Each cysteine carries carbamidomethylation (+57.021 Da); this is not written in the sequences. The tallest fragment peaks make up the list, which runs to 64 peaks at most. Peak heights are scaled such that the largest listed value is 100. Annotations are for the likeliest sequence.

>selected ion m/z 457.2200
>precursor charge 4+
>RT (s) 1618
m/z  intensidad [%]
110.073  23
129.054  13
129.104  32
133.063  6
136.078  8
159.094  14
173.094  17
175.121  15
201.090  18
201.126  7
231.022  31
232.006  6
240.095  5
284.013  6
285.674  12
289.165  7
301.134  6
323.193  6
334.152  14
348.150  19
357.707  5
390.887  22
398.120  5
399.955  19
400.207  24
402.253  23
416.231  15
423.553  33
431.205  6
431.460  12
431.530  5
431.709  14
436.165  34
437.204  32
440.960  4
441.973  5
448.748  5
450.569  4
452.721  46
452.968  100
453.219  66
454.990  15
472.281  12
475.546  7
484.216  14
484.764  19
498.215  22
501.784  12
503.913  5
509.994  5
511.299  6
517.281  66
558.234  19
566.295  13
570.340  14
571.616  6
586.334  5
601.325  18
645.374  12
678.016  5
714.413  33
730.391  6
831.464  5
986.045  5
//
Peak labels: 175.121: y1, 289.165: y2, 402.253: y3, 517.281: y4, 645.374: y5, 323.193: y5++, 831.464: y6, 416.231: y6++, 484.764: y7++, 566.295: y8++, 423.553: y9+++, 399.955: y12++++, 558.234: b5, 348.150: b6++, 498.215: b8++, 437.204: b10+++, 475.546: b11+++, 452.721: precursor-H2O++++, 452.968: precursor-NH3++++, 301.134: int. HY, 110.073: H immonium, 136.078: Y immonium, 159.094: W immonium, 400.207: y12++++ M+1, 453.219: precursor-NH3++++ M+1
Hits:
  NDRGDHYHWKDLNR | confident
Formula: C78H112N28O24
Calculated monoisotopic mass: 1824.8404 Da
Error: +5.7 ppm
Intensity explained: 58%
Protein: EF-hand domain-containing protein 1 (EFHC1, Q5JVL4)
Location: 157-170
Neutral mass: 1824.851 Da

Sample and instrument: In terms of species, the sample is from Homo sapiens. Digestion of the proteins employed trypsin. Spectra were acquired by HCD fragmentation.